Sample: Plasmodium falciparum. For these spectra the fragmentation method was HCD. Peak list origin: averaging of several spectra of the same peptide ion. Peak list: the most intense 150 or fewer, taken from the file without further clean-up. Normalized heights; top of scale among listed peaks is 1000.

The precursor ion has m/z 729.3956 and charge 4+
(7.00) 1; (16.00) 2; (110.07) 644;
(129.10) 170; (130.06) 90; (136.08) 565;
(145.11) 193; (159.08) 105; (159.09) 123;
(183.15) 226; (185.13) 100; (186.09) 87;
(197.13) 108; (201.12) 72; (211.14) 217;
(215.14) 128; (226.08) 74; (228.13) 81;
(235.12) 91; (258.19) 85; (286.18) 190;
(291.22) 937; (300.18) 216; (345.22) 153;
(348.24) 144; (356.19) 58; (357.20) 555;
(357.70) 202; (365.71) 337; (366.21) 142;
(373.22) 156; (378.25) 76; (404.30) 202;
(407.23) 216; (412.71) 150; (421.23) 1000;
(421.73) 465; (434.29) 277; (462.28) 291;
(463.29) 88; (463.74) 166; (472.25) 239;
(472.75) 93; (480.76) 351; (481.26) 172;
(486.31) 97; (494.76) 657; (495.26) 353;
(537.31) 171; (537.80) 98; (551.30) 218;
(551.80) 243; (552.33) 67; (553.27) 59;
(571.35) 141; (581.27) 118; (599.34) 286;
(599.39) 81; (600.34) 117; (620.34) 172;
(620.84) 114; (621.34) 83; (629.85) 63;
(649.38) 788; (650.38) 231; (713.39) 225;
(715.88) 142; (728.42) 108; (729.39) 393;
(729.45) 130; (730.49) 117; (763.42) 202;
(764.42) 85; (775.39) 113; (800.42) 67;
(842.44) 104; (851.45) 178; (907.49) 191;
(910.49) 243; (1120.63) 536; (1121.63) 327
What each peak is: [(291.22, "y1 +K[iTRAQ4plex]"), (552.33, "y3 +FN"), (649.38, "y4 +P"), (763.42, "y5 +N"), (910.49, "y6 +F"), (1120.63, "y8 +PL"), (800.42, "y12^2"), (907.49, "y14^2 +IT"), (258.19, "b1 +[iTRAQ4plex]-L"), (462.28, "b3 +GF"), (599.34, "b4 +H"), (300.18, "b4^2"), (713.39, "b5 +N"), (357.20, "b5^2"), (421.23, "b6^2 +Q"), (494.76, "b7^2 +F"), (551.30, "b8^2 +I"), (715.88, "b11^2 +ITD"), (412.71, "b6-NH3^2"), (434.29, "a3"), (571.35, "a4"), (729.39, "precursor^4"), (183.15, "internal PL-CO"), (197.13, "internal IT-H2O"), (211.14, "internal PL"), (215.14, "internal IT"), (228.13, "internal NI"), (235.12, "internal HP"), (472.25, "internal PLFN"), (110.07, "Imm-H"), (145.11, "whole tag"), (357.70, "b5^2 iso1"), (421.73, "b6^2 iso1"), (463.29, "b3 iso1"), (495.26, "b7^2 iso1"), (551.80, "b8^2 iso1"), (600.34, "b4 iso1"), (650.38, "y4 iso1"), (764.42, "y5 iso1"), (1121.63, "y8 iso1")]
Top hit: [iTRAQ4plex]-LGFHNQFIITDNIHPLFNPFNK[iTRAQ4plex], probability 0.99
PTMs: an iTRAQ 4-plex tag on the N-terminus and an iTRAQ 4-plex tag on K22; Matched intensity: 67%; Backbone bonds with an ion: 15 of 21